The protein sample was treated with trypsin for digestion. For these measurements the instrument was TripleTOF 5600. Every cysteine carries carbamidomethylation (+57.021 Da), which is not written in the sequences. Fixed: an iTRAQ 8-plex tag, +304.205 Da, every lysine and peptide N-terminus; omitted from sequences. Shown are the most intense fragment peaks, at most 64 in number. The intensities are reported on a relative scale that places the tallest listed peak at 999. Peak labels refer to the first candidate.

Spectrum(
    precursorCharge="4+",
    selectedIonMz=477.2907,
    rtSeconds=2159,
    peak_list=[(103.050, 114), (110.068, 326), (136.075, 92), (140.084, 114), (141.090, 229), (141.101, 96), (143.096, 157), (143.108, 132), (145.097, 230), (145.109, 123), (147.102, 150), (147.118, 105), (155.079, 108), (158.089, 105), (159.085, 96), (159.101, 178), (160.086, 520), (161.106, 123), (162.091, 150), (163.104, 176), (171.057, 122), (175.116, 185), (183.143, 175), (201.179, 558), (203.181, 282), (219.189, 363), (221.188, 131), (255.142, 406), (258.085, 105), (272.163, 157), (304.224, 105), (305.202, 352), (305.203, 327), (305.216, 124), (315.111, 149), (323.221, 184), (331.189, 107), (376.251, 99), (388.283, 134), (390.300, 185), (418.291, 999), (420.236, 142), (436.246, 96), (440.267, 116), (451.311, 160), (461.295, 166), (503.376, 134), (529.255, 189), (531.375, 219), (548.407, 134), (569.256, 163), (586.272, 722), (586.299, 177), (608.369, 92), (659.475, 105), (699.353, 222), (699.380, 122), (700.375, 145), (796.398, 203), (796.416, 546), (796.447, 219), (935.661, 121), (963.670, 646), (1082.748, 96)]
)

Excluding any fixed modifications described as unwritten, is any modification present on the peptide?
The answer is no.

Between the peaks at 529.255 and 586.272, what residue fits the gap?
Difference 57.017, in line with glycine (G) (residue mass 57.021).

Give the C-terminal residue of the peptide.
Arginine (R)

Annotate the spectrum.
175.116: y1 +R, 272.163: y2 +P, 529.255: y4 +PC, 586.272: y5 +G, 699.353: y6 +L, 796.416: y7 +P, 418.291: b1 +L, 531.375: b2 +L, 963.670: b3 +K, 158.089: y1-NH3, 255.142: y2-NH3, 390.300: a1, 503.376: a2, 935.661: a3, 315.111: internal-GPC

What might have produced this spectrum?
1. LLKFPLGPCPR (firm)

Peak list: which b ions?
b1, b2 and b3.

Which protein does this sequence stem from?
Lysosomal acid phosphatase (Acp2, P24638), residues 151 to 161.